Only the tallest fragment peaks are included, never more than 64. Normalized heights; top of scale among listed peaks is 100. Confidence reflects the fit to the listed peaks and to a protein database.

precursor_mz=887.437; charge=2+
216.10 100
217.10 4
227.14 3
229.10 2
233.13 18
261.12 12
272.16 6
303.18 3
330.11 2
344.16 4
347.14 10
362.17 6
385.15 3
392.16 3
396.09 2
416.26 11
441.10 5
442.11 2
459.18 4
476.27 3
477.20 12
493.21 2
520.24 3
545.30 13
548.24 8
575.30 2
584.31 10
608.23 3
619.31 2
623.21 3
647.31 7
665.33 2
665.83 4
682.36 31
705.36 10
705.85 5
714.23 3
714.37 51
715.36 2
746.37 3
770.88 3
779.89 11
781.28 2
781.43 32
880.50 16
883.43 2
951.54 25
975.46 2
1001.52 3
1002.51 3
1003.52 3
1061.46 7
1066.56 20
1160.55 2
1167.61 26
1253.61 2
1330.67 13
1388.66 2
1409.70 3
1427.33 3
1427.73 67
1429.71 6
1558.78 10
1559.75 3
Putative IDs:
1. SQMPYTDAVVHEIQR [0.99]
Modified residues: none
Theoretical neutral mass: 1772.8516 Da
Matched intensity: 79%
Neutral mass: 1772.859 Da
Peak annotations: y2 303.18 | y3 416.26 | y4 545.30 | y5 682.36 | y6 781.43 | y7 880.50 | y8 951.54 | y8^2 476.27 | y9 1066.56 | y10 1167.61 | y10^2 584.31 | y11 1330.67 | y11^2 665.83 | y12 1427.73 | y12^2 714.37 | y13 1558.78 | y13^2 779.89 | b2 216.10 | b3 347.14 | y5-NH3 665.33 | y10-H2O^2 575.30 | y12-H2O 1409.70 | y12-H2O^2 705.36 | y12-NH3^2 705.85 | y13-H2O^2 770.88 | b3-NH3 330.11 | int MP 229.10 | int PYT-H2O 344.16 | int PYT 362.17 | int PYTD 477.20 | int MPYT 493.21

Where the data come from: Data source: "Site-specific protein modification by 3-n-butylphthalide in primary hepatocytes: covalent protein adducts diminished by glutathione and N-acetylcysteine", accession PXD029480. Taxonomy: Rattus norvegicus. Proteins were proteolysed with trypsin. Data were collected on Q Exactive HF-X.